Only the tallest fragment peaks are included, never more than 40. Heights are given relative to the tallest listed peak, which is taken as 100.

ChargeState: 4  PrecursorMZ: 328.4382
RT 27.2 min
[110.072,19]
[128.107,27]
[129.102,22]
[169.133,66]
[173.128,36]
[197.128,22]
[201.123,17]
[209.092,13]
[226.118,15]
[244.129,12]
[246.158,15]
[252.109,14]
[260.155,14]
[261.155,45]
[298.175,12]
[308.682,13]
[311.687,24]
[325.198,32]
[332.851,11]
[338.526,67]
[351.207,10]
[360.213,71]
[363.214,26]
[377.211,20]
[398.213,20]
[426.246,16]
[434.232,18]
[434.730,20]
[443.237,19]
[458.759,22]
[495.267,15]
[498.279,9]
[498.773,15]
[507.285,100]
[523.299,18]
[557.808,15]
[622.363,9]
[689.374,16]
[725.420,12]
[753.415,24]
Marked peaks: 110.072: immonium H, 129.102: y1-H2O, 169.133: a2, 173.128: int. VT-CO, 197.128: b2, 201.123: int. VT, 244.129: y2-NH3, 252.109: int. HN, 261.155: y2, 298.175: b3, 311.687: b6++, 325.198: int. PAR, 338.526: y9+++, 351.207: b7-H2O++, 360.213: b7++, 398.213: y3, 426.246: int. TPAR, 458.759: y8++, 495.267: y4, 498.773: y9-NH3++, 507.285: y9++, 557.808: y10++, 622.363: b6, 689.374: y6
Likeliest peptide: PVTPARPPPHNK
Confidence: almost certain
Modifications: none
Precursor error: -1.4 ppm
Share of listed intensity explained: 72%
Bonds covered: 8 of 11
Protein: Cell division cycle-associated protein 3 (CDCA3, Q99618)
Location: 8-19
Organism: Homo sapiens

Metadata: The sample was prepared from Homo sapiens. Fragmentation was done with HCD.